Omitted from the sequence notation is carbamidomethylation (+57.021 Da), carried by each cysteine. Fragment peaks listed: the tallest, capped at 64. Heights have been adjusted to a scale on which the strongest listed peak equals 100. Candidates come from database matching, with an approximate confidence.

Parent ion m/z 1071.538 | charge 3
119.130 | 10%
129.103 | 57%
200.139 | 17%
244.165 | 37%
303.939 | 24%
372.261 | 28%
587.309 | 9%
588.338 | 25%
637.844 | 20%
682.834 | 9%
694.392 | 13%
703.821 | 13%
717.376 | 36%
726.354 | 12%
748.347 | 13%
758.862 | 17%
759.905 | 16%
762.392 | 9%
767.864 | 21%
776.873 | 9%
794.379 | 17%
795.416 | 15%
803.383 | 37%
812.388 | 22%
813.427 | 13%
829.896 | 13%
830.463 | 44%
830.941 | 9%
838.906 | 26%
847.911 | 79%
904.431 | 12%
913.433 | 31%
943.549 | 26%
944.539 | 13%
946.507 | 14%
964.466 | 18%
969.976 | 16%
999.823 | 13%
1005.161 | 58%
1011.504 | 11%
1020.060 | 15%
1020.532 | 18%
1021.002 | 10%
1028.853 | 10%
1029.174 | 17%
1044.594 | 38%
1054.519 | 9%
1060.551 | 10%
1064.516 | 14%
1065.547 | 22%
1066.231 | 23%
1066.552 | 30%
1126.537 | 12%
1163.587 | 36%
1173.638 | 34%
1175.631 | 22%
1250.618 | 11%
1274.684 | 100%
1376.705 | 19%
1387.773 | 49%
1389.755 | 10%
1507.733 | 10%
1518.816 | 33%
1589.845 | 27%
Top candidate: KAPGFGGFGSSAVSGGSTAAMITETIIETDKPK 90%
Elemental formula: C140H226N36O48S | Calculated monoisotopic mass: 3211.6071 Da | Matched intensity: 75% | Cleavages seen: 20 of 32 | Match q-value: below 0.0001 | Protein: Coatomer subunit delta (Arcn1, Q5XJY5) | Protein positions: 179-211 | Protein's organism: Mus musculus | Order not shown by the fragments: K1-A2, P3-F8, G9-A12, T29-D30, P32-K33
Assignments: 129.10: y1-H2O, 200.14: b2, 244.17: y2, 372.26: y3, 588.34: y5, 637.84: y11²⁺, 682.83: b16²⁺, 694.39: y12²⁺, 717.38: y6, 726.35: b17²⁺, 759.91: y13²⁺, 762.39: b8, 767.86: b18-H2O²⁺, 776.87: b18²⁺, 803.38: b19-H2O²⁺, 812.39: b19²⁺, 813.43: y7-NH3, 830.46: y7, 830.94: y15²⁺, 838.91: b20-H2O²⁺, 847.91: b20²⁺, 904.43: b21-H2O²⁺, 913.43: b21²⁺, 943.55: y8, 969.98: b22²⁺, 1005.16: y31³⁺, 1011.50: b23-H2O²⁺, 1044.59: y9, 1064.52: b12, 1065.55: precursor-H2O³⁺, 1066.55: y21-NH3²⁺, 1126.54: b25-H2O²⁺, 1163.59: b13, 1173.64: y10, 1250.62: b14, 1274.68: y11, 1387.77: y12, 1518.82: y13, 1589.85: y14

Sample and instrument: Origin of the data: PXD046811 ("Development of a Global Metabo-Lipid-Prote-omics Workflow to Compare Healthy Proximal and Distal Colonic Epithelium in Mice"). Sample organism: Mus musculus. Conditions of this sample: genotype: wild type; health: healthy. Protein cleavage by trypsin. The instrument in this experiment was Q Exactive HF-X; ions were fragmented by HCD.